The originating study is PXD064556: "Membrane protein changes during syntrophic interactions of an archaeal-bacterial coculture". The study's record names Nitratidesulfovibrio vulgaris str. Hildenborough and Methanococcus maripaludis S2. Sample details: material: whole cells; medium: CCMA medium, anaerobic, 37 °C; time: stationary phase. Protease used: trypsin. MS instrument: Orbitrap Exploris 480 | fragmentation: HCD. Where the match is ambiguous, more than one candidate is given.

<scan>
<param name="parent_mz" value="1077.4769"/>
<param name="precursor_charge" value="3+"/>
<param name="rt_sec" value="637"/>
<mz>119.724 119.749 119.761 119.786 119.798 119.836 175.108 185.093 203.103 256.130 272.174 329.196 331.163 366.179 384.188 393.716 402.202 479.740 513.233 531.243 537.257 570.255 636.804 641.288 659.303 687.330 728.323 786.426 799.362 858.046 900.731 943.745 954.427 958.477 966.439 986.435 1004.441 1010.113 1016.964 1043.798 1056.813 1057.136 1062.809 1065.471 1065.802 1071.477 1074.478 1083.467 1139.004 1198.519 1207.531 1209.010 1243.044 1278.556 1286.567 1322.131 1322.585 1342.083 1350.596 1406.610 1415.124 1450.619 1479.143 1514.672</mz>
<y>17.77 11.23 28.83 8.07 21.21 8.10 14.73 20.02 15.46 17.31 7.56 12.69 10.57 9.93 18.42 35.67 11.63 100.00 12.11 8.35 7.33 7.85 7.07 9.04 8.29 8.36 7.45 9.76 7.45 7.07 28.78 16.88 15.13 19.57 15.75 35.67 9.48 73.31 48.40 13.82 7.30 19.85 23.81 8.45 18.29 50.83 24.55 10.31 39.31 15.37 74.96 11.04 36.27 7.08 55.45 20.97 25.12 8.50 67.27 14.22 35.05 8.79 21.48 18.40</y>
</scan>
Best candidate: TTAGAEGASAHEDTGAGNMQTAQDGDEQRTPR [confident, 99%]
Monoisotopic mass: 3229.3926 Da | Mass error: +5.0 ppm | Cleavages seen: 20 of 31 | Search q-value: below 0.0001 | Protein: ATP-dependent RNA helicase, DEAD/DEAH box family (DVU_3088, Q726L8) | Protein's organism: Nitratidesulfovibrio vulgaris | Order not fixed by the main ion series: G7-A8, G15-Q20, A22-Q23, G25-D26, Q28-T30, P31-R32
Fragment ions:
y(2): 272.17
y(5)^2: 329.20
y(6): 786.43
y(6)^2: 393.72
y(8): 958.48
y(8)^2: 479.74
y(9)^2: 537.26
y(11)^2: 636.80
y(12)^2: 687.33
y(18)^2: 966.44
y(19)^2: 1016.96
y(20)^2: 1074.48
y(21)^2: 1139.00
y(22)^2: 1207.53
y(23)^2: 1243.04
y(24)^2: 1286.57
y(26)^2: 1350.60
y(27)^2: 1415.12
y(28)^2: 1450.62
y(29)^2: 1479.14
y(29)^3: 986.44
y(30)^2: 1514.67
y(30)^3: 1010.11
y(31)^3: 1043.80
b(2): 203.10
b(4): 331.16
b(5): 402.20
b(6): 531.24
b(8): 659.30
b(11): 954.43
b(12): 1083.47
b(13): 1198.52
y(26)-17^2: 1342.08
y(27)-17^2: 1406.61
b(2)-18: 185.09
b(3)-18: 256.13
b(5)-18: 384.19
b(6)-18: 513.23
b(7)-18: 570.26
b(8)-18: 641.29
b(9)-18: 728.32
b(10)-18: 799.36
b(12)-18: 1065.47
a(2): 175.11
precursor-18^3: 1071.48